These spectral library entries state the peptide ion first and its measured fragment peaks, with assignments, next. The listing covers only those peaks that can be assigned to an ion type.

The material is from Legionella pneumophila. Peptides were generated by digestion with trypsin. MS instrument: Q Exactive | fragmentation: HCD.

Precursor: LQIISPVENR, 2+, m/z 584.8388
101.071	2	Q immonium
102.055	2	E immonium
158.092	2	y1-NH3
169.133	2	internal PV-CO
173.128	3	internal IS-CO
175.119	7	y1
197.128	4	internal PV
199.180	8	internal II-CO
201.123	4	internal IS
214.155	6	a2
224.139	2	b2-H2O
225.123	20	b2-NH3
227.175	4	internal II
242.150	100	b2
272.135	2	y2-NH3
289.162	12	y2
307.666	2	y5(2+)
314.207	2	internal IIS
338.207	2	b3-NH3
351.182	2	y6(2+)
355.234	24	b3
418.204	2	y3
519.290	4	y9-H2O(2+)
597.298	4	y5-NH3
614.326	30	y5
684.330	2	y6-NH3
701.358	56	y6
814.442	62	y7
927.526	77	y8
1038.558	5	y9-NH3
Chance of being right: 99%

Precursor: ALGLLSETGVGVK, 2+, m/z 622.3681
129.102	5	y1-H2O
130.086	4	y1-NH3
143.118	16	internal LG-CO
147.113	10	y1
157.133	78	a2
171.113	10	internal LG
185.128	44	b2
199.180	6	internal LL-CO
201.123	5	internal LS
214.119	2	internal GVG
227.175	4	internal LL
229.154	9	y2-NH3
242.150	83	b3
246.181	3	y2
284.196	16	internal LGL
303.202	20	y3
327.239	39	a4
355.234	32	b4
402.271	5	y4
440.323	7	a5
459.292	12	y5
468.318	3	b5
560.340	24	y6
671.373	2	y7-H2O
689.383	17	y7
758.405	5	y8-H2O
776.415	100	y8
871.488	6	y9-H2O
889.499	93	y9
1002.583	9	y10
1041.591	3	y11-H2O
1059.604	58	y11
Chance of being right: 99%

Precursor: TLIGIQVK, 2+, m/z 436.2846
101.071	9	Q immonium
129.102	7	y1-H2O
130.086	2	y1-NH3
143.118	7	internal IG-CO
147.113	4	y1
171.113	9	internal IG
187.144	100	a2
197.128	9	b2-H2O
200.139	2	internal QV-CO
215.139	33	b2
228.134	2	internal QV
229.155	4	y2-NH3
242.150	3	internal IQ
246.181	5	y2
284.197	2	internal LIG
299.171	11	internal GIQ
329.218	2	y6(2+)
341.218	4	internal IQV
356.229	4	y3-H2O
357.213	5	y3-NH3
374.239	5	y3
398.240	5	internal GIQV
412.255	6	internal IGIQ
487.323	3	y4
544.345	31	y5
657.429	50	y6
770.514	2	y7
Chance of being right: 99%